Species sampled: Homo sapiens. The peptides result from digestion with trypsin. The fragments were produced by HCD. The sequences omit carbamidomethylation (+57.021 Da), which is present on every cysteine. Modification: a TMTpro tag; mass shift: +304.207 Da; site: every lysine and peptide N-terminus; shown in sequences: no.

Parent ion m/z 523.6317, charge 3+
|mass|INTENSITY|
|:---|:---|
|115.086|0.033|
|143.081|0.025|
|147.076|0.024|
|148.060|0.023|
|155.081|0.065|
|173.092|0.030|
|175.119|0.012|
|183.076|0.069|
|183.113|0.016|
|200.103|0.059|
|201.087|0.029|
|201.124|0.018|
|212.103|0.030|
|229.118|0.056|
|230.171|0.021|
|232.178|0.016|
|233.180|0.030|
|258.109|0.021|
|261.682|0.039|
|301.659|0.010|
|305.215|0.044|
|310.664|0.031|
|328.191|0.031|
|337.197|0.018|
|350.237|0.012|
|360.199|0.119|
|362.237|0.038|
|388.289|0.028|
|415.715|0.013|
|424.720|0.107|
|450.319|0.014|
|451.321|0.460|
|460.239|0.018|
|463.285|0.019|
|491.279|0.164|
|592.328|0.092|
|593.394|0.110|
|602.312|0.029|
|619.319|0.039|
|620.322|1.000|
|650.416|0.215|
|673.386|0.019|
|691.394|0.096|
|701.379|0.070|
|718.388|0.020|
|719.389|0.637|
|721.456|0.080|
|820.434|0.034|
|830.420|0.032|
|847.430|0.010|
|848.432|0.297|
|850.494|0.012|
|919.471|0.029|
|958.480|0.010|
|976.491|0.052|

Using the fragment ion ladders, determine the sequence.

Given a precursor m/z of 523.6317 and a charge of 3+, the neutral mass equals 1567.873 Da.

y series from the C-terminal end, starting value H2O + H+ (19.018):
y1 451.321: +432.303 = K(+304.21)
y3 593.394: +142.073 = a gap consistent with A + A
y4 650.416: +57.022 = G
y5 721.456: +71.040 = A
y6 850.494: +129.038 = E
Step from the last y ion to MH+: 718.39 = a stretch of undetermined residues

From the N-terminus, the b series, with one proton (1.007) as its origin:
b1 362.237: +361.230 = G with the terminal +304.21
b2 491.279: +129.042 = E
b3 620.322: +129.043 = E
b4 719.389: +99.067 = V
b5 848.432: +129.043 = E
b6 919.471: +71.039 = A
b7 976.491: +57.020 = G
From the final b ion to the full peptide (MH+, water subtracted): 574.38 = a stretch of undetermined residues

Reading, N- to C-terminus: GEEVEAG{142.073}K (unresolved stretches are given as masses).

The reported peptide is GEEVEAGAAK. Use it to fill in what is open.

AA weighs 142.074, for the gap of 142.073.
Whole peptide: calculated 1567.870 Da, measured 1567.873.

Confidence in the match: almost certain, 99%
Matched peaks:
- 620.322: b3
- 719.389: b4
- 451.321: y1
- 848.432: b5
- 650.416: y4
- 491.279: b2
- 593.394: y3
- 691.394: a4
- 592.328: a3
- 721.456: y5
- 701.379: b4-18
- 183.076: internal EA-18
- 200.103: internal AGA
- 229.118: internal EV
- 976.491: b7
- 305.215: cleaved tag
- 261.682: y2^2
- 362.237: b1
- 820.434: a5
- 115.086: internal AA-28
- 830.420: b5-18
- 173.092: internal EA-28
- 919.471: b6
- 602.312: b3-18
- 201.087: internal EA
- 143.081: internal AA
- 258.109: internal EAG
- 463.285: a2
- 201.124: internal EV-28
- 850.494: y6
- 958.480: b7-18